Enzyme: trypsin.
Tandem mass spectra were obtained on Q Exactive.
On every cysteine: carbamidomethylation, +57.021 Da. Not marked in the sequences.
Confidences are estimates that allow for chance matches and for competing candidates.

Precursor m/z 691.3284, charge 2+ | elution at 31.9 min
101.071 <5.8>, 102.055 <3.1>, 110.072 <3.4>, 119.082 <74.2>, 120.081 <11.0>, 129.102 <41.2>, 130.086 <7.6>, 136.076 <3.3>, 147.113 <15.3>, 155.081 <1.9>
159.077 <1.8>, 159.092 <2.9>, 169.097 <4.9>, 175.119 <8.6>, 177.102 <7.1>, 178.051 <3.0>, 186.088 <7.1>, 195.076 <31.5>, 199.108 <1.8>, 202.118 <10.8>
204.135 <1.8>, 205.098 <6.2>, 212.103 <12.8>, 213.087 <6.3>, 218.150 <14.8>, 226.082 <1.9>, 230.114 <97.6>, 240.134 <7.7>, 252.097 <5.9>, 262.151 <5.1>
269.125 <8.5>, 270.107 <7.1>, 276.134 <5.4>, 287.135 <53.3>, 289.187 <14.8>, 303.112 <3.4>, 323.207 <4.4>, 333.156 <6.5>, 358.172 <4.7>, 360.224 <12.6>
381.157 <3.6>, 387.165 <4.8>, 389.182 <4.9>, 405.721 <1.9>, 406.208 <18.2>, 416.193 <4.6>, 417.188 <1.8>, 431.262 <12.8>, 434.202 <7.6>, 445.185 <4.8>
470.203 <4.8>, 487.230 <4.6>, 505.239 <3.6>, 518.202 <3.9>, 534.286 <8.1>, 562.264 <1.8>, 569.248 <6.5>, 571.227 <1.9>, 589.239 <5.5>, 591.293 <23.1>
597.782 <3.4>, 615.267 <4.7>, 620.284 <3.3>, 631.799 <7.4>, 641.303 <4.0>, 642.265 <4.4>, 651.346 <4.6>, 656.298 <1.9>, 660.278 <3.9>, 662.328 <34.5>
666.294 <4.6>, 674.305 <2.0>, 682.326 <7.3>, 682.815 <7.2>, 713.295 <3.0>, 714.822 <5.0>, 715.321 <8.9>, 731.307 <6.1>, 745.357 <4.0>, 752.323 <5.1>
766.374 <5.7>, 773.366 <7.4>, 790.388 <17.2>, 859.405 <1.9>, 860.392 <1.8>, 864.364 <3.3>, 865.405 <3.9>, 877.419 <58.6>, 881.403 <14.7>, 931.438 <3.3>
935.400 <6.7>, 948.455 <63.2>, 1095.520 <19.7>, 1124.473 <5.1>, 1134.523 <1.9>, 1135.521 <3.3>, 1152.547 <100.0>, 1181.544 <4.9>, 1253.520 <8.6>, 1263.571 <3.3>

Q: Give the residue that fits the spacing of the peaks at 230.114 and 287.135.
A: The match is glycine (G): gap 57.021, residue mass 57.021.

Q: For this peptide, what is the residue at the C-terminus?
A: Lysine, K.

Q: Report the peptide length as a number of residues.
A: It contains 14 residues.

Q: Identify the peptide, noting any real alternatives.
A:
1) TQGFASQACAAAAK	almost certain, 99%

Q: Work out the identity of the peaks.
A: y12 = 1152.547, b2 = 230.114, y10 = 948.455, y9 = 877.419, b3 = 287.135, y1-H2O = 129.102, y7 = 662.328, y6 = 591.293, y11 = 1095.520, a4 = 406.208, y8 = 790.388, y1 = 147.113, y2 = 218.150, y3 = 289.187, y5 = 431.262, b2-H2O = 212.103, y4 = 360.224, imm(F) = 120.081, a2 = 202.118, b3-H2O = 269.125, y1-NH3 = 130.086, b4 = 434.202, y13-H2O++ = 631.799, parent-H2O++ = 682.326, parent-NH3++ = 682.815, internal-GF-CO = 177.102, internal-QG = 186.088, b3-NH3 = 270.107, internal-QGF = 333.156, b2-NH3 = 213.087, internal-GF = 205.098, imm(Q) = 101.071, internal-GFA = 276.134, internal-ASQA = 358.172, b4-H2O = 416.193, b5-H2O = 487.230, b5 = 505.239, internal-ACA = 303.112, y12-NH3 = 1135.521, y13-NH3 = 1263.571, y9-H2O = 859.405, y9-NH3 = 860.392, internal-AS = 159.077

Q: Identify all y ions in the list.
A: y1, y2, y3, y4, y5, y6, y7, y8, y9, y10, y11 and y12.

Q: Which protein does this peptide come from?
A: Uncharacterized protein (EHO51_09220, A0A3G8MBM9, Methylocystis rosea), residues 108 to 121.

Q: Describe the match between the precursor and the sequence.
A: The calculated value is m/z 691.3301, and the resulting error is -2.4 ppm.

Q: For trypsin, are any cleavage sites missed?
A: No missed cleavages.